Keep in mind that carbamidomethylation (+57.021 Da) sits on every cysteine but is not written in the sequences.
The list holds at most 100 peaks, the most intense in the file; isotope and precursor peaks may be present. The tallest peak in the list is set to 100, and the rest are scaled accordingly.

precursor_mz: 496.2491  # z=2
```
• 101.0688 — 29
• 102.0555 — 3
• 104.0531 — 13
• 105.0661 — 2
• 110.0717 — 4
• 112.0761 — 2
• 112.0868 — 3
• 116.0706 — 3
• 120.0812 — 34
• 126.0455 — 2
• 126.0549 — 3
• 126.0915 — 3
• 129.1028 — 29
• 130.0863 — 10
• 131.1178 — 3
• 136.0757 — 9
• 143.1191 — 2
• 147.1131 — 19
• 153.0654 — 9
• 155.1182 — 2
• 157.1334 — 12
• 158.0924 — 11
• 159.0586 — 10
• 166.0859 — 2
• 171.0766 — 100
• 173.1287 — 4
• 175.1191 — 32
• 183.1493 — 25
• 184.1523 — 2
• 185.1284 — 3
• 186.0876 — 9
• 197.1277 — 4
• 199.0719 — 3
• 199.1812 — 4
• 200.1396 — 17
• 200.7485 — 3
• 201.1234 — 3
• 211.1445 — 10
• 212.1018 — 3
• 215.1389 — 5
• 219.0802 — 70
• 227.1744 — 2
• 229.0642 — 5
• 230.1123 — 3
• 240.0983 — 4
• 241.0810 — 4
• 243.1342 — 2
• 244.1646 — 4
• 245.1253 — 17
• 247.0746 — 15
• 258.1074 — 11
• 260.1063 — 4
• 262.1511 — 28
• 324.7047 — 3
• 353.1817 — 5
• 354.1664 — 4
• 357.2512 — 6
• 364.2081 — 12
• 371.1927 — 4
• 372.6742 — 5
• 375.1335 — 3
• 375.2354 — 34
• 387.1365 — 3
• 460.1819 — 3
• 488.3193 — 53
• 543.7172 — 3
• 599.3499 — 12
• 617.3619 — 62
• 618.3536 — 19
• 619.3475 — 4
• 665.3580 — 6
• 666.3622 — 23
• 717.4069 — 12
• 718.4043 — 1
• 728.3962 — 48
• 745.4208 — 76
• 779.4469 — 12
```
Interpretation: DMQELLSR
Certainty: 99%
Modified residues: none; Elemental formula: C40H70N12O15S; Calculated mass: 990.4804 Da; Intensity explained: 54%; Bonds covered: 6 of 7; Measured neutral mass: 990.484 Da
Fragment annotation:
mz,ion
745.4208,y6
219.0802,a2
617.3619,y5
488.3193,y4
728.3962,y6-NH3
375.2354,y3
175.1191,y1
262.1511,y2
245.1253,y2-NH3
247.0746,b2
104.0531,M immonium
599.3499,y5-H2O
364.2081,y6-H2O^2
258.1074,int. QE
158.0924,y1-NH3
353.1817,int. QEL-H2O
215.1389,int. EL-CO
229.0642,b2-H2O
260.1063,int. MQ
173.1287,int. LS-CO
371.1927,int. QEL
199.1812,int. LL-CO
240.0983,int. QE-H2O
112.0868,R-NH3 immonium
102.0555,E immonium
201.1234,int. LS
375.1335,b3
230.1123,int. QE-CO
243.1342,int. EL
227.1744,int. LL

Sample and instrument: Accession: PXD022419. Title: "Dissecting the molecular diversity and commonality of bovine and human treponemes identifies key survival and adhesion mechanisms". Conditions of this sample: organism: Treponema pedis; material: cell pellet. The peptides come from proteins digested with trypsin. MS instrument: Q Exactive.